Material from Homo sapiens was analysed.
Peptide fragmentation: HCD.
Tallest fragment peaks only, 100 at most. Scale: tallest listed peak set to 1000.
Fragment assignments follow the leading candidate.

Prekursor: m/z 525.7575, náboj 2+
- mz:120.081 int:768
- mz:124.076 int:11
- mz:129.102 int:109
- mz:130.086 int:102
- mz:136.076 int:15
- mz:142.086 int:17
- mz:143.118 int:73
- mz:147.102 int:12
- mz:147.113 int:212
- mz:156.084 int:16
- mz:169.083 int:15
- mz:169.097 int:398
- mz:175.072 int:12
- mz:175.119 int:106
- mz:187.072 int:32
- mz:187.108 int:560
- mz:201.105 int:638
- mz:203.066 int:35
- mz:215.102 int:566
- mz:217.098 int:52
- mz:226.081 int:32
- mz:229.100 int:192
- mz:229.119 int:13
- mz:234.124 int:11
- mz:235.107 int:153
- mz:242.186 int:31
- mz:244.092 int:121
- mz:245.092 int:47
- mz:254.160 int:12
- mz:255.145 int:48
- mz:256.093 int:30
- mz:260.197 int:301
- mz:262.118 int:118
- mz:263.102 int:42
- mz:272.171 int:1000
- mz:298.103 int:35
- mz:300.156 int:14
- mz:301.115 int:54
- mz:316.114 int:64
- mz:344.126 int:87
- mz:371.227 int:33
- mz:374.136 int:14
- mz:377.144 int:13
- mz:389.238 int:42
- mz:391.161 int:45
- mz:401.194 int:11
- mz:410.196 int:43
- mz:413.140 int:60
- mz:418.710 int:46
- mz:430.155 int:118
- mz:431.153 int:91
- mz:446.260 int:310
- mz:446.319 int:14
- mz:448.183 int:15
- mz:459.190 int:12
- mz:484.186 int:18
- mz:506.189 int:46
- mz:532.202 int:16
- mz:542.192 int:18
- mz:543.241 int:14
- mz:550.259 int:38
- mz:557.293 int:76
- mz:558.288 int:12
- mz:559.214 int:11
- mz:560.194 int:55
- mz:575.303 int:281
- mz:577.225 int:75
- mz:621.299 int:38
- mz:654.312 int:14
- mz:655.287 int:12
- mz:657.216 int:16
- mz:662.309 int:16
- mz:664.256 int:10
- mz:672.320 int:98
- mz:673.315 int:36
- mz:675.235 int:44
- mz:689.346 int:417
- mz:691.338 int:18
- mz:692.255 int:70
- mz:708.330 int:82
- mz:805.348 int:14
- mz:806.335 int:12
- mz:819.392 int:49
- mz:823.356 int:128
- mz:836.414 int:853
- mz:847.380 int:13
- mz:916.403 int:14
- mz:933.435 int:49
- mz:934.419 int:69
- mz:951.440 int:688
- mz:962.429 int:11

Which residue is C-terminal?
Lysine, K.

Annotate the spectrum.
147.113: y1 +K
260.197: y2 +I
389.238: y3 +E
446.260: y4 +G
575.303: y5 +E
689.346: y6 +N
836.414: y7 +F
418.710: y7++
951.440: y8 +D
215.102: b2 +VD
129.102: y1-H2O
130.086: y1-NH3
242.186: y2-H2O
371.227: y3-H2O
557.293: y5-H2O
672.320: y6-NH3
819.392: y7-NH3
410.196: y7-NH3++
933.435: y8-H2O
934.419: y8-NH3
459.190: b4-NH3
187.108: a2
187.072: int. EG
226.081: int. NE-H2O
234.124: int. FN-CO
235.107: int. DF-CO
244.092: int. NE
262.118: int. FN
263.102: int. DF
298.103: int. EGE-H2O
300.156: int. GEI
301.115: int. NEG
316.114: int. EGE
377.144: int. DFN
391.161: int. FNE
430.155: int. NEGE
448.183: int. FNEG
506.189: int. DFNE
120.081: imm. F

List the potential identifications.
VDFNEGEIK
Estimated probability: 99%